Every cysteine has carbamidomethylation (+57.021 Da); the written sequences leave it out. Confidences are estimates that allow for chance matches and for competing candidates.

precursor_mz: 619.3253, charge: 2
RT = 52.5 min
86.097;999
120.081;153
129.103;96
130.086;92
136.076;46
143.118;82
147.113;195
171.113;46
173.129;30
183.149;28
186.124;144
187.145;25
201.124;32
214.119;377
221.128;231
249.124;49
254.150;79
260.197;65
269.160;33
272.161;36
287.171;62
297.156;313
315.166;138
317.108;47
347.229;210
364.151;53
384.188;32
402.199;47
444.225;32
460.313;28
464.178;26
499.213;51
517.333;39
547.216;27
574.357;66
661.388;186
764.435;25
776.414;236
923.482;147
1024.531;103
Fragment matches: Imm-L/I at 86.097, Imm-F at 120.081, y1-18 at 129.103, y1-17 at 130.086, internal-GI-28 at 143.118, y1 at 147.113, internal-GI at 171.113, internal-IS-28 at 173.129, a2 at 186.124, internal-IS at 201.124, b2 at 214.119, internal-TF-28 at 221.128, internal-TF at 249.124, y2 at 260.197, a3 at 287.171, b3-18 at 297.156, b3 at 315.166, internal-DSGG at 317.108, y3 at 347.229, internal-TFD at 364.151, b4-18 at 444.225, y4 at 460.313, y5 at 517.333, y6 at 574.357, y7 at 661.388, y8 at 776.414, y9 at 923.482, y10 at 1024.531
What it could be:
1. [Carbamyl]-GITFDSGGISIK	high
Precursor mass error: +0.8 ppm; Protein: Cytosol aminopeptidase (LAP3, P28838); Residues: 283-294; Taxon: Homo sapiens; Neutral mass: 1236.636 Da

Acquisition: Taxonomy: Homo sapiens. Sample conditions: material: lung tissue; clinical group: lung squamous cell carcinoma tumor; method: label-free LC-MS/MS, Q Exactive, basic reversed-phase fractionation; fraction: bRPLC fraction 02. Peptides were generated by digestion with trypsin. Fragmentation = HCD.